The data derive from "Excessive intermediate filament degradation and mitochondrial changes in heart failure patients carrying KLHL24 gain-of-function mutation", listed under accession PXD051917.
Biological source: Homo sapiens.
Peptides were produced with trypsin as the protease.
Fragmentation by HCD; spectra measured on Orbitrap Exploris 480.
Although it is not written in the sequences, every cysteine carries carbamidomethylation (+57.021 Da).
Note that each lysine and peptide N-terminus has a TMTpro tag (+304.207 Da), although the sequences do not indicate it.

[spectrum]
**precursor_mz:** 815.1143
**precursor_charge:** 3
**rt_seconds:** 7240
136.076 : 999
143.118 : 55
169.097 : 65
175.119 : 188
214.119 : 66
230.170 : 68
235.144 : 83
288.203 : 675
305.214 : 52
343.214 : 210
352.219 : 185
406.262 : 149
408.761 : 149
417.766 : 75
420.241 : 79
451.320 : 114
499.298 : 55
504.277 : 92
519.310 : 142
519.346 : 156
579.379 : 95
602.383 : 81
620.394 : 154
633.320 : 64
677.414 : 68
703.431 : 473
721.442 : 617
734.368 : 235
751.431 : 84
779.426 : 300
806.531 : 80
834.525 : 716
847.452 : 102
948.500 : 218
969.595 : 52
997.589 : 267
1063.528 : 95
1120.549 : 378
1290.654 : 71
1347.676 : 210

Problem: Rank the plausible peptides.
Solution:
1) TITTLYVGGLGDTITETDLR: 0.99

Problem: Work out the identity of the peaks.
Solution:
175.119 y1
288.203 y2
504.277 y4
633.320 y5
734.368 y6
847.452 y7
948.500 y8
1063.528 y9
1120.549 y10
1290.654 y12
1347.676 y13
406.262 b1
519.346 b2
620.394 b3
721.442 b4
834.525 b5
997.589 b6
602.383 b3-H2O
703.431 b4-H2O
806.531 a5
969.595 a6
214.119 VGG internal
136.076 immonium Y
305.214 cleaved tag

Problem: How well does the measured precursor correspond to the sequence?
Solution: Using the theoretical m/z of 815.1132, one obtains an error of +1.3 ppm.

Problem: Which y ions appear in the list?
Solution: y1, y2, y4, y5, y6, y7, y8, y9, y10, y12 and y13.

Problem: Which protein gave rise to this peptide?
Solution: Pre-mRNA-splicing factor RBM22 (RBM22, Q9NW64), residues 230 to 249.